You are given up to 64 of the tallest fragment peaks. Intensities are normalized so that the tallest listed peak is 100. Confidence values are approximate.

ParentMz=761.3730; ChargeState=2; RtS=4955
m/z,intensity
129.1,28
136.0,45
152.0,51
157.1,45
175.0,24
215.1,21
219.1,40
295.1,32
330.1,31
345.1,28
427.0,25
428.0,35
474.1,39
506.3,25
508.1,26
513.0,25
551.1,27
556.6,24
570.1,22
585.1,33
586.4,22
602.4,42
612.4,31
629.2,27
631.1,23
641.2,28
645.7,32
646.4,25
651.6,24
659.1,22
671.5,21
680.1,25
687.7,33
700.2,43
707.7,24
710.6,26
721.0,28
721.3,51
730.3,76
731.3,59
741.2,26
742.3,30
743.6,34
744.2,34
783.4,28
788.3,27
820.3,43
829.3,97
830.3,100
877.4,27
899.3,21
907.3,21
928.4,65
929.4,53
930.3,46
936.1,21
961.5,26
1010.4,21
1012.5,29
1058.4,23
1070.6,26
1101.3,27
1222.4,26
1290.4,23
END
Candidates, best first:
1. ALDM(ox)M(ox)VVQQELGR	0.99
PTMs: oxidation on M4 and oxidation on M5; Formula: C62H108N18O22S2; Intensity explained: 23%; Bonds covered: 9 of 12; Protein's organism: Cupriavidus necator; Precursor neutral mass: 1520.731 Da
Peak annotations:
829.3,y7
730.3,y6
928.4,y8
157.1,a2
602.4,y5
474.1,y4
345.1,y3
1222.4,y10
175.0,y1
1290.4,b11
215.1,y2-NH3

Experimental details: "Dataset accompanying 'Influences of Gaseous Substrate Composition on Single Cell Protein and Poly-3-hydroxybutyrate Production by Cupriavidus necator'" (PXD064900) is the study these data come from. Sampled organism(s): Cupriavidus necator H16. Experimental condition: strain: H16 (ATCC 17699); material: cell pellet; medium: defined minimal medium DSM 55 modified. The protein sample was treated with trypsin for digestion. Which instrument? Orbitrap Fusion Lumos. The fragment scans are low resolution (about ±0.5 m/z).